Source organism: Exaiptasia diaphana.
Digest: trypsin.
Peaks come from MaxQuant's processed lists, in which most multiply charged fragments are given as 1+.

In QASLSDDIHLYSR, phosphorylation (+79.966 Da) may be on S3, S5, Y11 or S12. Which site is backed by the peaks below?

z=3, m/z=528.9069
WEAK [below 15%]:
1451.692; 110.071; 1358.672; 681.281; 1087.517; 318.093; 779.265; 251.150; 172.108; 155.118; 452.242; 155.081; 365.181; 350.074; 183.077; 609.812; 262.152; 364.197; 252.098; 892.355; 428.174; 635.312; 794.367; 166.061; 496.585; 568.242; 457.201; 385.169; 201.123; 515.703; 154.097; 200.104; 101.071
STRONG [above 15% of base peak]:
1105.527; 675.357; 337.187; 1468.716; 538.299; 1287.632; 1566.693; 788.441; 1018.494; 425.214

Ion evidence (y10^2+ at 609.812 and y9 at 1105.527) fits S3, not S5. There is a fit between y4 at 538.299, y5 at 675.357 and y9 at 1105.527 and S3, and none between y4 at 538.299, y5 at 675.357 and y9 at 1105.527 and Y11. The ions y4 at 538.299, y5 at 675.357 and y9 at 1105.527 fit S3 and not S12. The modification resides on S3; written in full, QAS[+79.9663]LSDDIHLYSR.

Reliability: 99%
Annotation: 262.152 (y2), 425.214 (y3), 538.299 (y4), 675.357 (y5), 788.441 (y6), 452.242 (y7^2+), 1018.494 (y8), 1105.527 (y9), 609.812 (y10^2+), 200.104 (b2), 1087.517 (y9-18), 1287.632 (y11-98), 1358.672 (y12-98), 183.077 (b2-17), 350.074 (b3-17), 779.265 (b7-18), 515.703 (b9-17^2+), 101.071 (a1), 172.108 (a2), 201.123 (LS internal), 251.150 (IH internal), 318.093 (SDD internal), 110.071 (immonium H)